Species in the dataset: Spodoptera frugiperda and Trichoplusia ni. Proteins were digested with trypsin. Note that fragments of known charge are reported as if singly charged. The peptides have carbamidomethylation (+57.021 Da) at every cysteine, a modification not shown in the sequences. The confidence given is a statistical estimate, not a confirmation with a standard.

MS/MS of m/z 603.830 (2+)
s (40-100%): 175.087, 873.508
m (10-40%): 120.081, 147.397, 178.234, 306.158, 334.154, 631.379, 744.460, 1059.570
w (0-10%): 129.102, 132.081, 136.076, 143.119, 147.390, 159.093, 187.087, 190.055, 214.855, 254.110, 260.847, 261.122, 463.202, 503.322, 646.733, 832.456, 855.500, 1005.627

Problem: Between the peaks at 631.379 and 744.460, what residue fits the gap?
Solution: The difference is 113.081, which corresponds to leucine or isoleucine (L/I), residue mass 113.084.

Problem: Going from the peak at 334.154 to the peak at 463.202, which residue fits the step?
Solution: The distance between the peaks is 129.048, which fits the residue mass of glutamate (E), 129.043.

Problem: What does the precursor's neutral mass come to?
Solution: Multiplying (m/z − 1.00728) by 2 gives a neutral mass of 1205.645 Da.

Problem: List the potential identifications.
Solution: FWELQGSVLK, 99%

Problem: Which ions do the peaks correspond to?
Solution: 120.081 imm. F; 129.102 y1-H2O+; 159.093 imm. W; 306.158 a2+; 334.154 b2+; 463.202 b3+; 503.322 y5+; 631.379 y6+; 744.460 y7+; 855.500 y8-H2O+; 873.508 y8+; 1059.570 y9+

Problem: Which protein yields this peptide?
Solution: [histone H3]-trimethyl-L-lysine(4) demethylase (SFRICE_002305, A0A2H1W9J5, Spodoptera frugiperda), residues 112 to 121 (not unique: other genes encoding it, 3).

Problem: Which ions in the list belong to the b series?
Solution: b2 and b3.

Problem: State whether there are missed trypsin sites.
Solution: Missed cleavages: none.

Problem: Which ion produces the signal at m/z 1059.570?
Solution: That peak, m/z 1059.570, is y9+: the last 9 residues (WELQGSVLK), charge 1+.